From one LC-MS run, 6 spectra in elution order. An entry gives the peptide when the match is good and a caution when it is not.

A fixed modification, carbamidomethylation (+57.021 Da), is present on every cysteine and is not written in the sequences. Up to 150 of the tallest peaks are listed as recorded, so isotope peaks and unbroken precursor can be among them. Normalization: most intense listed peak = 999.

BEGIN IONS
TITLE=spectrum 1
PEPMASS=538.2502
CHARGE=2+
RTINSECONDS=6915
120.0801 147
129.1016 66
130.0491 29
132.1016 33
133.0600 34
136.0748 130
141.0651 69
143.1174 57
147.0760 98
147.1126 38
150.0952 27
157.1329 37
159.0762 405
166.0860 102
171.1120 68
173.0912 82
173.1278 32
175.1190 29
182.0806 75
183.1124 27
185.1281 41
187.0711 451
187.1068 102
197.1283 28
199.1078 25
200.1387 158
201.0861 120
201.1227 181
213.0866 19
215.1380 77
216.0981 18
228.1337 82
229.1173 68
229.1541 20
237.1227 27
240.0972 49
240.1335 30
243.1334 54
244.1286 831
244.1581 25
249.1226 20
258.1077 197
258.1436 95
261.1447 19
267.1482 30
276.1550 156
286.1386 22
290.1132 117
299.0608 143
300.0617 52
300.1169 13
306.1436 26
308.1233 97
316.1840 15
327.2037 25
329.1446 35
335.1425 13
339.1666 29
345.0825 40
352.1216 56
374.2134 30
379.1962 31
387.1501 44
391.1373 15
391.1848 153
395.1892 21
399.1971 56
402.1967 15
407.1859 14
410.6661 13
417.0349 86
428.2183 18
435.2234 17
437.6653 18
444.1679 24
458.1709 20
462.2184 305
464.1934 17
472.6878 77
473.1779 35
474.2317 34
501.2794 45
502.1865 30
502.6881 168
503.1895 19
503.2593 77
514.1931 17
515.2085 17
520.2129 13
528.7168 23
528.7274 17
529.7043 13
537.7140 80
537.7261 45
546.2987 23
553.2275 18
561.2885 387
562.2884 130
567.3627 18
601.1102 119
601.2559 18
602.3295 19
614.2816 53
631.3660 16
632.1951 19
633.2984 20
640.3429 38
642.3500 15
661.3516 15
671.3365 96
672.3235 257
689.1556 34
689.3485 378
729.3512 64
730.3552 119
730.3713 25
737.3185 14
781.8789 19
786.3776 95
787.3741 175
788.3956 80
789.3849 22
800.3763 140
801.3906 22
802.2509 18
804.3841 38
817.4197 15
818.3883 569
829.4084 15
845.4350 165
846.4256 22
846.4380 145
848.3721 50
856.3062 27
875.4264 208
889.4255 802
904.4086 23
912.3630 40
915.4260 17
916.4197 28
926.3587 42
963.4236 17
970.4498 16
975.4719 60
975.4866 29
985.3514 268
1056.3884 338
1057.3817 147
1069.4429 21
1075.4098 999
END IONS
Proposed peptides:
#1 DAAEQVADEK	firm
Calculated monoisotopic mass: 1074.4829 Da | Bond coverage: 8 of 9 | Order not fixed by the main ion series: D1-A2
Explained peaks: 147.1126 (y(1)+) | 276.1550 (y(2)+) | 391.1848 (y(3)+) | 462.2184 (y(4)+) | 561.2885 (y(5)+) | 689.3485 (y(6)+) | 818.3883 (y(7)+) | 889.4255 (y(8)+) | 187.0711 (b(2)+) | 258.1077 (b(3)+) | 387.1501 (b(4)+) | 515.2085 (b(5)+) | 614.2816 (b(6)+) | 129.1016 (y(1)-H2O+) | 258.1436 (y(2)-H2O+) | 671.3365 (y(6)-H2O+) | 672.3235 (y(6)-NH3+) | 800.3763 (y(7)-H2O+) | 240.0972 (b(3)-H2O+) | 912.3630 (b(9)-NH3+) | 159.0762 (a(2)+) | 286.1386 (VAD internal) | 329.1446 (AEQ internal) | 562.2884 (y(5)+ M+1)

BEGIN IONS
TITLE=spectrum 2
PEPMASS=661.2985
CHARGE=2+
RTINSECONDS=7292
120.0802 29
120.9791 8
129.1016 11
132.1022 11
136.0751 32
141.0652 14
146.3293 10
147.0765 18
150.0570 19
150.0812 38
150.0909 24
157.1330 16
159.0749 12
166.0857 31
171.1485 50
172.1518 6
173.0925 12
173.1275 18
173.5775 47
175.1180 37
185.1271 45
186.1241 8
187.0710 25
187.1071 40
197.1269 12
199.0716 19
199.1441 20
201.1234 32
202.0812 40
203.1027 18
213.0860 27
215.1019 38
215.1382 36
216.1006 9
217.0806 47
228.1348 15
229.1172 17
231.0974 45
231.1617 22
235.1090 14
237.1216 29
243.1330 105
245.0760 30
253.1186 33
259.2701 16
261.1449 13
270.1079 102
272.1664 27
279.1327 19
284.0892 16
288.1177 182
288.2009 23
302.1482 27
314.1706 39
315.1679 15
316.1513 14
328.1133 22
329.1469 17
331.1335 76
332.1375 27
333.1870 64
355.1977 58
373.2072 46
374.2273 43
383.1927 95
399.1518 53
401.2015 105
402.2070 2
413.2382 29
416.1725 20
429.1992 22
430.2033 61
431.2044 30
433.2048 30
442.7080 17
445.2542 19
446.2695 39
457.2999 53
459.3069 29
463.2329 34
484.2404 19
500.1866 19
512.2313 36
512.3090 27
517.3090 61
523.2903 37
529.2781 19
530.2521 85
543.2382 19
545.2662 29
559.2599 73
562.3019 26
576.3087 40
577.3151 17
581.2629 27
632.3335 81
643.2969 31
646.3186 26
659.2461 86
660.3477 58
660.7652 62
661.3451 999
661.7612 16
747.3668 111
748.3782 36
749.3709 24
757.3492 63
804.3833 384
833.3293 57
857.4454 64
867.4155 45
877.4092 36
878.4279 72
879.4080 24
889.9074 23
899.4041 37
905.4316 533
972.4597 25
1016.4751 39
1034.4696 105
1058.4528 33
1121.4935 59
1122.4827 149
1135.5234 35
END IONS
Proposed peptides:
#1 ADTETGDDAIASR	firm
Calculated monoisotopic mass: 1320.5794 Da | Bond coverage: 10 of 12 | Order not fixed by the main ion series: A1-D2, A11-S12
Explained peaks: 175.1180 (y(1)+) | 333.1870 (y(3)+) | 446.2695 (y(4)+) | 517.3090 (y(5)+) | 632.3335 (y(6)+) | 747.3668 (y(7)+) | 804.3833 (y(8)+) | 905.4316 (y(9)+) | 1034.4696 (y(10)+) | 1135.5234 (y(11)+) | 187.0710 (b(2)+) | 288.1177 (b(3)+) | 1016.4751 (y(10)-H2O+) | 559.2599 (y(11)-H2O++) | 270.1079 (b(3)-H2O+) | 399.1518 (b(4)-H2O+) | 159.0749 (a(2)+)

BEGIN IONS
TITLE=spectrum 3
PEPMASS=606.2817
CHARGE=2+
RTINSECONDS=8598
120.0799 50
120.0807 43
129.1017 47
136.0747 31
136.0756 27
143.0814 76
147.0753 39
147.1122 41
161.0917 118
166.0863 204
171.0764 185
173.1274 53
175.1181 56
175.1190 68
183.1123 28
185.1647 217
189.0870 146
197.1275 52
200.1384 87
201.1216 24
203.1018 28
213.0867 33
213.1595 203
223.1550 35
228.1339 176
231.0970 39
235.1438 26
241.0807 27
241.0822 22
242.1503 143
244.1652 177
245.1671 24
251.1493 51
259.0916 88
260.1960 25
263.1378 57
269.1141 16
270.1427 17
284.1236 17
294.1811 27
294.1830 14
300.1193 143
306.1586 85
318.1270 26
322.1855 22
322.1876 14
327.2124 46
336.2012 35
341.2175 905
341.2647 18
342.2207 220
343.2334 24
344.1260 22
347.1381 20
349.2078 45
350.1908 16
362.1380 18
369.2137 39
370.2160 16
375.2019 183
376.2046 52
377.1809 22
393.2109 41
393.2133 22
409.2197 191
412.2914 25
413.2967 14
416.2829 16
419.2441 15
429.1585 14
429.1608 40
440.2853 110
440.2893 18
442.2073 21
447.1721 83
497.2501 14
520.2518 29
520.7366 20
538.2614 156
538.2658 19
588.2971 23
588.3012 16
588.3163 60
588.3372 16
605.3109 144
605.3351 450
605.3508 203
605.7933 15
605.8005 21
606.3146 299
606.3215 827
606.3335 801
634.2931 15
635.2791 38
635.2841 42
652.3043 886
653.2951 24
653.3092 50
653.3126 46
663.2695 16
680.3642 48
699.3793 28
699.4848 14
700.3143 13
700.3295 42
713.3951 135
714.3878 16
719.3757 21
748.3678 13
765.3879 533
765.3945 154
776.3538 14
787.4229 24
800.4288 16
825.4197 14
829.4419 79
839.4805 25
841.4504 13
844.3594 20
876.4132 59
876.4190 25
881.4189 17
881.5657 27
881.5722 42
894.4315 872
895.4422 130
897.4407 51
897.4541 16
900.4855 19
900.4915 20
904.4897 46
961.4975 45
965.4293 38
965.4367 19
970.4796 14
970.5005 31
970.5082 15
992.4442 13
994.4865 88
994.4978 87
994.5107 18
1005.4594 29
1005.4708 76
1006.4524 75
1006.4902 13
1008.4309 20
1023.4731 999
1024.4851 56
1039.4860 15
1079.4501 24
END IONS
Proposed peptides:
#1 STEEINESFR	firm
Calculated monoisotopic mass: 1210.5466 Da | Bond coverage: 8 of 9 | Order not fixed by the main ion series: S1-T2
Explained peaks: 175.1190 (y(1)+) | 322.1855 (y(2)+) | 409.2197 (y(3)+) | 538.2614 (y(4)+) | 652.3043 (y(5)+) | 765.3879 (y(6)+) | 894.4315 (y(7)+) | 1023.4731 (y(8)+) | 189.0870 (b(2)+) | 318.1270 (b(3)+) | 447.1721 (b(4)+) | 520.2518 (y(4)-H2O+) | 634.2931 (y(5)-H2O+) | 635.2791 (y(5)-NH3+) | 748.3678 (y(6)-NH3+) | 876.4190 (y(7)-H2O+) | 1005.4594 (y(8)-H2O+) | 1006.4524 (y(8)-NH3+) | 171.0764 (b(2)-H2O+) | 300.1193 (b(3)-H2O+) | 429.1608 (b(4)-H2O+) | 161.0917 (a(2)+) | 200.1384 (IN-CO internal) | 203.1018 (TE-CO internal) | 213.0867 (TE-H2O internal) | 228.1339 (IN internal) | 231.0970 (TE internal) | 241.0822 (EE-H2O internal) | 259.0916 (EE internal) | 120.0807 (imm F) | 653.3092 (y(5)+ M+1) | 653.3126 (y(5)+ M+1) | 895.4422 (y(7)+ M+1) | 1024.4851 (y(8)+ M+1)

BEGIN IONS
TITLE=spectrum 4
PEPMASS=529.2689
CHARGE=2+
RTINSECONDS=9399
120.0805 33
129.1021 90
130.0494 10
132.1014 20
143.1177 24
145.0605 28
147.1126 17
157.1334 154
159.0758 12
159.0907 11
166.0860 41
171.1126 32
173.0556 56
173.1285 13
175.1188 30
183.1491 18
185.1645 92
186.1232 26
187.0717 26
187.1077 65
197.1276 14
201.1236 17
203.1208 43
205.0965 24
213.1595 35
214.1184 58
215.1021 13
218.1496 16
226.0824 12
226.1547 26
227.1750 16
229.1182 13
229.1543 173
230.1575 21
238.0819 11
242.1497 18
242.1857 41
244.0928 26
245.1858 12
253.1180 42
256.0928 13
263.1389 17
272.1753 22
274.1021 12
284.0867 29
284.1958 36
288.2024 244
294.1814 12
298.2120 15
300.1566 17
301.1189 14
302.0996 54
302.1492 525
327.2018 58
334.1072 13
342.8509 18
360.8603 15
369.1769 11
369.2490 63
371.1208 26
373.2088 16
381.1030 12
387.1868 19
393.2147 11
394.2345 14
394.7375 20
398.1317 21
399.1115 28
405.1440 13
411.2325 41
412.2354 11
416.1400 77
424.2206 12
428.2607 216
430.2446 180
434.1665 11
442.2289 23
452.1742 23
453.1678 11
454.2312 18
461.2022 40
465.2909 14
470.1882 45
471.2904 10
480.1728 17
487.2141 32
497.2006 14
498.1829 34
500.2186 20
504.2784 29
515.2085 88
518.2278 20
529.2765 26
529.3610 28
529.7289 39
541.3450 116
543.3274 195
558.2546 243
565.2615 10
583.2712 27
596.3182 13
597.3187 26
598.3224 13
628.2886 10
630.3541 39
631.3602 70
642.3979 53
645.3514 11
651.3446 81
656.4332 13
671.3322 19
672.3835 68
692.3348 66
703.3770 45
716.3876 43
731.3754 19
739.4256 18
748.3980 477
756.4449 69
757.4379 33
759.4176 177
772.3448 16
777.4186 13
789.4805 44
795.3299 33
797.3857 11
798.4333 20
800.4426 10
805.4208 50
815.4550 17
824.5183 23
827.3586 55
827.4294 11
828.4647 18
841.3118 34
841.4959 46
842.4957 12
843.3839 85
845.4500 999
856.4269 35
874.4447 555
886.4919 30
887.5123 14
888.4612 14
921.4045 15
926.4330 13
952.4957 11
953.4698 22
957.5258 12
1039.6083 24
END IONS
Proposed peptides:
#1 DGENVIKPW	firm
Calculated monoisotopic mass: 1056.5240 Da | Bond coverage: 7 of 8 | Order not fixed by the main ion series: D1-G2
Explained peaks: 205.0965 (y(1)+) | 302.1492 (y(2)+) | 430.2446 (y(3)+) | 543.3274 (y(4)+) | 642.3979 (y(5)+) | 756.4449 (y(6)+) | 173.0556 (b(2)+) | 302.0996 (b(3)+) | 416.1400 (b(4)+) | 515.2085 (b(5)+) | 628.2886 (b(6)+) | 412.2354 (y(3)-H2O+) | 284.0867 (b(3)-H2O+) | 398.1317 (b(4)-H2O+) | 399.1115 (b(4)-NH3+) | 497.2006 (b(5)-H2O+) | 498.1829 (b(5)-NH3+) | 145.0605 (a(2)+) | 274.1021 (a(3)+) | 487.2141 (a(5)+) | 327.2018 (NVI internal) | 159.0907 (imm W)

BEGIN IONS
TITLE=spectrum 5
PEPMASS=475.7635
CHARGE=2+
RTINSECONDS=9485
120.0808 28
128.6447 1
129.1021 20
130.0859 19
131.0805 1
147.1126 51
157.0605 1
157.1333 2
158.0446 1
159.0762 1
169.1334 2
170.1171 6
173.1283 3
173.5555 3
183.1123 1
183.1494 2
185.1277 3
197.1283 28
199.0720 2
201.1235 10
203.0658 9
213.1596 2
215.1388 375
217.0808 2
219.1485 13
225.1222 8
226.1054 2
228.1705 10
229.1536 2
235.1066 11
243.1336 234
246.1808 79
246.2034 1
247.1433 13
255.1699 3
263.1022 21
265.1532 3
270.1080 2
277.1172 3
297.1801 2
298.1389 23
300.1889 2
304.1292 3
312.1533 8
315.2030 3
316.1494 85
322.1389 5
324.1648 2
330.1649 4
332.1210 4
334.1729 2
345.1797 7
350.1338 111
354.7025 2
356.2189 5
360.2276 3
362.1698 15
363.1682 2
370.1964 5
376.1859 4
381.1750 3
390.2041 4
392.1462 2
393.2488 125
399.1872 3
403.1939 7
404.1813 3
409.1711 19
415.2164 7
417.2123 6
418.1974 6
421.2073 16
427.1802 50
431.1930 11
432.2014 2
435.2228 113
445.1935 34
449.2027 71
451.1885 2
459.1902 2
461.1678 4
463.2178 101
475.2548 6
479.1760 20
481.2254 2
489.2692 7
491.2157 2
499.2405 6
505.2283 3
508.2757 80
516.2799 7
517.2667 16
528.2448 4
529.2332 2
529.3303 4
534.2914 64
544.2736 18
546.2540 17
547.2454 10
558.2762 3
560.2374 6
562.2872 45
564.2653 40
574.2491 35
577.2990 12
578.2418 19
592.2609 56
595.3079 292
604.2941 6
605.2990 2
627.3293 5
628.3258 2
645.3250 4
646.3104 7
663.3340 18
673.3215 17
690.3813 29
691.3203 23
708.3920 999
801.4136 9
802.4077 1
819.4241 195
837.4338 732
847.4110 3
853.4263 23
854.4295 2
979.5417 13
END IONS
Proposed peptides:
#1 IELSDFVK	firm
Calculated monoisotopic mass: 949.5120 Da | Bond coverage: 7 of 7 | Order not fixed by the main ion series: none
Explained peaks: 147.1126 (y(1)+) | 246.1808 (y(2)+) | 393.2488 (y(3)+) | 508.2757 (y(4)+) | 595.3079 (y(5)+) | 708.3920 (y(6)+) | 354.7025 (y(6)++) | 837.4338 (y(7)+) | 243.1336 (b(2)+) | 356.2189 (b(3)+) | 558.2762 (b(5)+) | 129.1021 (y(1)-H2O+) | 130.0859 (y(1)-NH3+) | 228.1705 (y(2)-H2O+) | 229.1536 (y(2)-NH3+) | 577.2990 (y(5)-H2O+) | 690.3813 (y(6)-H2O+) | 819.4241 (y(7)-H2O+) | 225.1222 (b(2)-H2O+) | 215.1388 (a(2)+) | 173.1283 (LS-CO internal) | 183.1123 (LS-H2O internal) | 201.1235 (LS internal) | 203.0658 (SD internal) | 219.1485 (FV-CO internal) | 235.1066 (DF-CO internal) | 247.1433 (FV internal) | 263.1022 (DF internal) | 298.1389 (LSD-H2O internal) | 312.1533 (ELS-H2O internal) | 316.1494 (LSD internal) | 330.1649 (ELS internal) | 332.1210 (SDF-H2O internal) | 350.1338 (SDF internal) | 362.1698 (DFV internal) | 445.1935 (ELSD internal) | 449.2027 (SDFV internal) | 463.2178 (LSDF internal) | 120.0808 (imm F)

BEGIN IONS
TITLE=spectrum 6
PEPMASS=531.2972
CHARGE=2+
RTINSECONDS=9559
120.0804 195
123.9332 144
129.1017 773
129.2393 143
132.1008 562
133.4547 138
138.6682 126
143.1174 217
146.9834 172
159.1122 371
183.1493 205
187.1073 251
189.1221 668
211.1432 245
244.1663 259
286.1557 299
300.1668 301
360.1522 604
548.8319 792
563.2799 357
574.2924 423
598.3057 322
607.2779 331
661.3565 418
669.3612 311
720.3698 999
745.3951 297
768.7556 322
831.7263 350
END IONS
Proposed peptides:
#1 SVITPDFLGL	fair
Explained peaks: 132.1008 (y(1)+) | 189.1221 (y(2)+) | 661.3565 (y(6)+) | 187.1073 (b(2)+) | 159.1122 (a(2)+) | 120.0804 (imm F)

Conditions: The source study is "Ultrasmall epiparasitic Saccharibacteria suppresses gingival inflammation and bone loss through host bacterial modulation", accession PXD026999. Organism of origin: Schaalia odontolytica. The sample: material: cell wall; medium: brain heart infusion (BHI) broth; time: 24 h growth; extract: mutanolysin-released cell wall proteins. The enzyme used for digestion was trypsin. The mass spectrometer was Orbitrap Fusion.